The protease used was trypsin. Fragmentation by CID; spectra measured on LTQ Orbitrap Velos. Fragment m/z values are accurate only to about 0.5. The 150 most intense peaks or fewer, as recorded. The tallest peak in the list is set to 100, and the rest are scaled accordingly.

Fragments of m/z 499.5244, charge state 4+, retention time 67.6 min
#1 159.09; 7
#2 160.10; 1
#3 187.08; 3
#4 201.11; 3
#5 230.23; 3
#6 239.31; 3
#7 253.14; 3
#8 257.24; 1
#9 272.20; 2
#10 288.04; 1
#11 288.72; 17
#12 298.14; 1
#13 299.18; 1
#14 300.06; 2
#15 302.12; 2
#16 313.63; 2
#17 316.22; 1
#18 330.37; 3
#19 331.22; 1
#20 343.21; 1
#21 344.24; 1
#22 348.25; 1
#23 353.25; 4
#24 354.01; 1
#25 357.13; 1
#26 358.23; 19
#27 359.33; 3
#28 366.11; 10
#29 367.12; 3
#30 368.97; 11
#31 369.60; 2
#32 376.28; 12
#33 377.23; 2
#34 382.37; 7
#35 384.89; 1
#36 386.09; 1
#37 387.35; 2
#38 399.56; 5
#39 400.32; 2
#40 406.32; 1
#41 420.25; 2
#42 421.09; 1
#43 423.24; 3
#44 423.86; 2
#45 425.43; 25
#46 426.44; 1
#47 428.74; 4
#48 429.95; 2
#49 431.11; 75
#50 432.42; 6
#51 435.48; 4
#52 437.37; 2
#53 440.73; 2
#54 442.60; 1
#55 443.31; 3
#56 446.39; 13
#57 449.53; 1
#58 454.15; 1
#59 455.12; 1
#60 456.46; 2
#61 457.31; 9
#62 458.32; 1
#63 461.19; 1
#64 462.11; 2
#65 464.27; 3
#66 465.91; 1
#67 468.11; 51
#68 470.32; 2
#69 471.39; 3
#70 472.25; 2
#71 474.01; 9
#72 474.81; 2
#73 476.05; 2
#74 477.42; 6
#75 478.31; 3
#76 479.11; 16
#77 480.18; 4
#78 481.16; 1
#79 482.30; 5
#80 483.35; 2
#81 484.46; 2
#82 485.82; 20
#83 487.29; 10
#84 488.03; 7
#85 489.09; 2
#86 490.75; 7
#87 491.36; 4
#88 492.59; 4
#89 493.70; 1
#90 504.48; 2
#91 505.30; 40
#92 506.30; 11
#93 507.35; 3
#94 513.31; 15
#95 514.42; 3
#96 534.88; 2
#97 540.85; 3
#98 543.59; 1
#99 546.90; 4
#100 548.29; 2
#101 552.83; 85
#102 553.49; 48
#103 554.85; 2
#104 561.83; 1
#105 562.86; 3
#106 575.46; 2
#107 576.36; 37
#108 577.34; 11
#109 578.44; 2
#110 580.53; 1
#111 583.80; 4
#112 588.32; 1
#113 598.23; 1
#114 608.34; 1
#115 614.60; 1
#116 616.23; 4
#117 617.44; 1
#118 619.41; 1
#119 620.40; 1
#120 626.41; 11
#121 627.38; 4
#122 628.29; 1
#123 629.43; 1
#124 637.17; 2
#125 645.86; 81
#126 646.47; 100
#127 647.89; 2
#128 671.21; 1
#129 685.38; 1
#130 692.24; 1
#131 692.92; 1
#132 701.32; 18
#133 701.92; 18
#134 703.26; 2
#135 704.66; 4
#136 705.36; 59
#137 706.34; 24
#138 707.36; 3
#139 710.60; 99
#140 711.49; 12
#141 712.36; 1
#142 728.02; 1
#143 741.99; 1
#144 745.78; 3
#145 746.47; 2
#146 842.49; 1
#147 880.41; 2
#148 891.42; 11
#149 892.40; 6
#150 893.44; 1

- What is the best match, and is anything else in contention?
  1. (tmt)-QFAEWIC(nem)HLHK(tmt) - 99%

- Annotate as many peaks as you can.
  y8 2+ = 710.60, y6 2+ = 552.83, y7 2+ = 645.86, y7 3+ = 431.11, b4 = 705.36, b2 = 505.30, b3 = 576.36, b4 iso1 = 706.34, b1 = 358.23, y8-H2O 2+ = 701.32, b3 2+ = 288.72, y2 = 513.31, b5 2+ = 446.39, y1 = 376.28, y6 3+ = 368.97, b3 iso1 = 577.34, b5 = 891.42, b2 iso1 = 506.30, y3 = 626.41, b2-H2O = 487.29, y8 3+ = 474.01, imm(W) = 159.09, b5 iso1 = 892.40, y3 iso1 = 627.38, y2 iso1 = 514.42, y1 iso1 = 377.23

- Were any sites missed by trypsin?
  No, none.

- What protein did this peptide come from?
  Exosome RNA helicase MTR4 (Mtrex, Q9CZU3), residues 289 to 299; it is shared, with other genes numbering 1.

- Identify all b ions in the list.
  b1, b2, b3, b4 and b5.

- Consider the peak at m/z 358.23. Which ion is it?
  It is b1 at m/z 358.23: the first residue (Q), charge 1+.